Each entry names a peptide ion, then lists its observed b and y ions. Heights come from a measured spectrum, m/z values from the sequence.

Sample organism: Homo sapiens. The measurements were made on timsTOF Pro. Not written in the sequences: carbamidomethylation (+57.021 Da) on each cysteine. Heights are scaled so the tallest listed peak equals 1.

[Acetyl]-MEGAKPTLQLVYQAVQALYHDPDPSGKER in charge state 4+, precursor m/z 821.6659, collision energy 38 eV
303.101;0.11 = b2
360.122;0.25 = b3
431.159;0.26 = b4
443.225;0.49 = y8(2+)
489.278;0.12 = y4
499.752;0.39 = b9(2+)
556.294;0.61 = b10(2+)
605.829;1.00 = b11(2+)
650.799;0.32 = y11(2+)
673.363;0.96 = y6
687.360;0.34 = b12(2+)
707.341;0.37 = y12(2+)
742.860;0.28 = y13(2+)
757.355;0.37 = b7
786.908;0.35 = b14(2+)
806.889;0.19 = y14(2+)
856.424;0.83 = y15(2+)
870.439;0.24 = b8
885.442;0.44 = y8
891.942;0.57 = y16(2+)
935.990;0.20 = b17(2+)
955.971;0.22 = y17(2+)
998.498;0.58 = b9
1000.469;0.28 = y9
1037.503;0.46 = y18(2+)
1087.037;0.25 = y19(2+)
1111.582;0.26 = b10
1137.528;0.15 = y10
1143.579;0.21 = y20(2+)
1207.609;0.46 = y21(2+)
1210.650;0.13 = b11

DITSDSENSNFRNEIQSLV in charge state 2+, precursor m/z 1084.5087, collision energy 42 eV
330.166;0.33 = b3
446.261;1.00 = y4
559.345;0.74 = y5
949.375;0.38 = b9
958.532;0.46 = y8
1219.643;0.58 = y10
1366.587;0.27 = b12
1420.718;0.32 = y12
1609.672;0.07 = b14

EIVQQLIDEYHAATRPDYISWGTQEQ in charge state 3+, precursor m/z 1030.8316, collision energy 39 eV
562.247;0.36 = y5
711.404;0.38 = b6
748.326;0.40 = y6
824.488;0.34 = b7
835.358;0.36 = y7
939.515;0.37 = b8
948.442;0.61 = y8
1068.557;0.53 = b9
1111.505;1.00 = y9
1128.568;0.42 = b19(2+)
1134.004;0.60 = y19(2+)
1172.084;0.36 = b20(2+)
1190.546;0.45 = y20(2+)
1265.124;0.66 = b21(2+)
1424.680;0.58 = y24(2+)

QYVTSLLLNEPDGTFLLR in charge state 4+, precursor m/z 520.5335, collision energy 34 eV
288.203;0.65 = y2
401.287;0.51 = y3
459.756;0.40 = y8(2+)
548.355;1.00 = y4
706.425;0.22 = y6
821.452;0.36 = y7
918.504;0.34 = y8
918.529;0.51 = b8
1161.615;0.35 = b10

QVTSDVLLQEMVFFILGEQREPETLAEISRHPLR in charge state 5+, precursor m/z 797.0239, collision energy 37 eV
522.315;0.70 = y4
531.241;0.45 = b5
630.309;0.19 = b6
743.393;0.69 = b7
759.923;1.00 = y13(2+)
856.477;0.73 = b8
902.495;0.56 = y15(2+)
984.536;0.95 = b9
1113.579;0.62 = b10

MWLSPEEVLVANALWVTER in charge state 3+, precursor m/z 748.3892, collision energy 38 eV
304.162;0.55 = y2
318.127;0.60 = b2
405.209;0.49 = y3
431.211;0.89 = b3
615.296;0.75 = b5
690.357;1.00 = y5
744.339;0.83 = b6
750.414;0.36 = y13(2+)
803.441;0.68 = y6
863.462;0.63 = y15(2+)
873.381;0.46 = b7
874.478;0.50 = y7
972.450;0.25 = b8
988.521;0.20 = y8
1059.558;0.40 = y9
1085.534;0.53 = b9
1158.627;0.31 = y10
1184.602;0.72 = b10
1271.711;0.41 = y11

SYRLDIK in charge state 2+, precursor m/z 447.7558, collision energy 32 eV
251.103;0.14 = b2
260.197;0.17 = y2
375.224;0.17 = y3
407.204;0.25 = b3
520.288;0.11 = b4
635.315;1.00 = b5
644.409;0.17 = y5
748.399;0.05 = b6
807.472;0.13 = y6

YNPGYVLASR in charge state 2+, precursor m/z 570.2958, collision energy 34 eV
278.114;1.00 = b2
446.272;0.37 = y4
545.341;0.73 = y5
708.404;0.32 = y6
765.425;0.88 = y7
862.478;0.68 = y8
976.521;0.88 = y9

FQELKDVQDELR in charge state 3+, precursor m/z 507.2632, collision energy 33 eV
288.203;0.77 = y2
405.177;0.74 = b3
417.246;0.37 = y3
501.764;1.00 = y8(2+)
532.273;0.56 = y4
660.331;1.00 = y5
759.400;0.27 = y6
874.427;0.76 = y7
1002.521;0.66 = y8
1115.605;0.42 = y9

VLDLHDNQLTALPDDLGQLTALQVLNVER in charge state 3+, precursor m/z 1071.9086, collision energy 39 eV
517.273;0.32 = y4
575.299;0.40 = b10(2+)
610.817;0.56 = b11(2+)
628.372;0.87 = y11(2+)
630.357;0.63 = y5
667.359;1.00 = b12(2+)
692.401;0.16 = y12(2+)
720.912;0.40 = y13(2+)
729.425;0.86 = y6
857.484;0.40 = y7
915.965;0.66 = b17(2+)
935.458;0.29 = b8
941.007;0.61 = y17(2+)
970.568;0.33 = y8
979.995;0.38 = b18(2+)
997.549;0.34 = y18(2+)
1036.537;0.57 = b19(2+)
1041.605;0.29 = y9
1048.542;0.06 = b9
1087.060;0.70 = b20(2+)
1142.653;0.22 = y10
1149.590;0.06 = b10
1179.121;0.22 = b22(2+)
1220.627;0.38 = b11
1243.150;0.40 = b23(2+)
1255.737;0.31 = y11
1292.684;0.28 = b24(2+)
1349.227;0.30 = b25(2+)
1520.303;0.72 = b28(2+)

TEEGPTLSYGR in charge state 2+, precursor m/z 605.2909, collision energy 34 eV
231.098;1.00 = b2
395.204;0.29 = y3
482.236;0.64 = y4
595.320;0.33 = y5
696.367;0.44 = y6
793.420;0.26 = y7
850.442;0.74 = y8
979.484;0.47 = y9

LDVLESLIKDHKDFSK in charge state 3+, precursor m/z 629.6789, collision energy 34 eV
328.187;0.72 = b3
381.213;0.51 = y3
496.240;0.60 = y4
559.304;0.48 = y9(2+)
624.335;0.09 = y5
659.362;0.73 = y11(2+)
723.883;0.94 = y12(2+)
761.394;0.72 = y6
770.429;0.50 = b7
780.425;1.00 = y13(2+)
876.421;0.48 = y7
887.473;0.56 = y15(2+)
1004.516;0.54 = y8
1117.600;0.35 = y9
1230.684;0.23 = y10

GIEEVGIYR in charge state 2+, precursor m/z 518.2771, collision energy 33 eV
429.198;1.00 = b4
451.266;0.60 = y3
508.288;0.88 = y4
607.356;0.61 = y5
698.372;0.40 = b7
736.399;0.67 = y6
865.441;0.54 = y7